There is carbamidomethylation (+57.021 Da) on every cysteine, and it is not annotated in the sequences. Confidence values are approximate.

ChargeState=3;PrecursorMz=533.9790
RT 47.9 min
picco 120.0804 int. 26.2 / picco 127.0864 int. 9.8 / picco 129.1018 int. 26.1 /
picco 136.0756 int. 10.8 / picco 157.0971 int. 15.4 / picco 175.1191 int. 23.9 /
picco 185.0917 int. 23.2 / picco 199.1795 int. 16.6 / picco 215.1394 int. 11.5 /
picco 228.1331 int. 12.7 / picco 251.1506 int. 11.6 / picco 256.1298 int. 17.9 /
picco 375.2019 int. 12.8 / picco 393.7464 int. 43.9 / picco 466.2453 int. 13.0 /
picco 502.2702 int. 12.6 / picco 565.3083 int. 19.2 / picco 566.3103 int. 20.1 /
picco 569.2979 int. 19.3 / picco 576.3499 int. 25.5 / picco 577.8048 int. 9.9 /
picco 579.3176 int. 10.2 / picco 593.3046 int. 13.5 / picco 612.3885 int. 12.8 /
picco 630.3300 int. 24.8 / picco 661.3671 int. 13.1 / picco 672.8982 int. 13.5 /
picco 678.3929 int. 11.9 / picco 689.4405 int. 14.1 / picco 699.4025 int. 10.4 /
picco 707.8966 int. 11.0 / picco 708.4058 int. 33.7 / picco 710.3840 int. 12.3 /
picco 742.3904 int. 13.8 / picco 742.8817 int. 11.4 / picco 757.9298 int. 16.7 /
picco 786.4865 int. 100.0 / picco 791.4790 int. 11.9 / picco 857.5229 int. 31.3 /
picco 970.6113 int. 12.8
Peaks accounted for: 175.1191 y(1) | 576.3499 y(5) | 689.4405 y(6) | 786.4865 y(7) | 393.7464 y(7)++ | 857.5229 y(8) | 970.6113 y(9) | 672.8982 y(12)++ | 185.0917 b(2) | 256.1298 b(3) | 502.2702 b(5) | 630.3300 b(6) | 157.0971 a(2) | 228.1331 a(3) | 375.2019 int FVQ | 120.0804 immonium F
Candidates:
#1 SPAFVQLAPLSSKVR	99%
Modified residues: none | Chemical formula: C73H122N20O20 | Calculated monoisotopic mass: 1598.9144 Da | Precursor error: +0.5 ppm | Measured neutral mass: 1598.915 Da | Residues whose order the peaks leave open: S1-P2, F4-V5, S11-V14

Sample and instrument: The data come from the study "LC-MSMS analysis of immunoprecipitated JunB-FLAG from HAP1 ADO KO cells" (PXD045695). Biological source: Homo sapiens. The sample: strain: HAP1; material: cells; genotype: ADO knockout, transfected with JUNB-FLAG plasmid; health: chronic myelogenous leukemia derived cell line; treatment: non-targeting control siRNA; dose: 25 nM siRNA; medium: IMDM; extract: JUNB-FLAG immunoprecipitation (Flag-Trap), Arg-C digest. Instrument: Orbitrap Eclipse, HCD.